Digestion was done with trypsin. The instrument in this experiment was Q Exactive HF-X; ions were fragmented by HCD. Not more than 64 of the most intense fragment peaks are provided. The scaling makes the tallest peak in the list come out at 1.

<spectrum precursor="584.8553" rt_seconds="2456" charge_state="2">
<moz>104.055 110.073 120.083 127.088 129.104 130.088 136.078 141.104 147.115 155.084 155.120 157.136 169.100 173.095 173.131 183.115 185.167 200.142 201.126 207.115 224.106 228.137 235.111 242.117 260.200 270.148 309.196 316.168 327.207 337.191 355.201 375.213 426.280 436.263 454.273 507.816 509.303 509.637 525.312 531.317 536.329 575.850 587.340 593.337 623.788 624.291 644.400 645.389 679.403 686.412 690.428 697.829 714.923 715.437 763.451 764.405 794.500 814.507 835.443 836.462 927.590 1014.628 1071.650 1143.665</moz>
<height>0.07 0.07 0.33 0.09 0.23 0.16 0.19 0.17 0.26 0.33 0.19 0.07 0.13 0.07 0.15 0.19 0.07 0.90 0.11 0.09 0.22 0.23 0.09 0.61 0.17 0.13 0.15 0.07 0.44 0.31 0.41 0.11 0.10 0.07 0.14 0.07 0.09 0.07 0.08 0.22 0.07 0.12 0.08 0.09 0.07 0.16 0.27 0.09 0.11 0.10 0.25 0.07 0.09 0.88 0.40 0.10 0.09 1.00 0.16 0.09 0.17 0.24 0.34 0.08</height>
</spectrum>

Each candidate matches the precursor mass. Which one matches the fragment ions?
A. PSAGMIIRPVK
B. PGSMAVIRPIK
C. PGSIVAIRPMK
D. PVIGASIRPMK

Final answer: C, PGSIVAIRPMK. Matches (b and y ions) = 3 for A, 9 for B, 17 for C and 8 for D.

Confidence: 99%
Peak labels: imm M = 104.055, a2 = 127.088, y1-H2O = 129.104, y1-NH3 = 130.088, y1 = 147.115, b2 = 155.084, int SI-CO = 173.131, int SI-H2O = 183.115, int SI = 201.126, b3-H2O = 224.106, b3 = 242.117, a4 = 327.207, b4-H2O = 337.191, b4 = 355.201, y3 = 375.213, a5 = 426.280, b5-H2O = 436.263, b5 = 454.273, y9^2 = 507.816, b6 = 525.312, y4 = 531.317, y10^2 = 536.329, parent-H2O^2 = 575.850, y5 = 644.400, y6 = 715.437, b8 = 794.500, y7 = 814.507, y8 = 927.590, y9 = 1014.628, y10 = 1071.650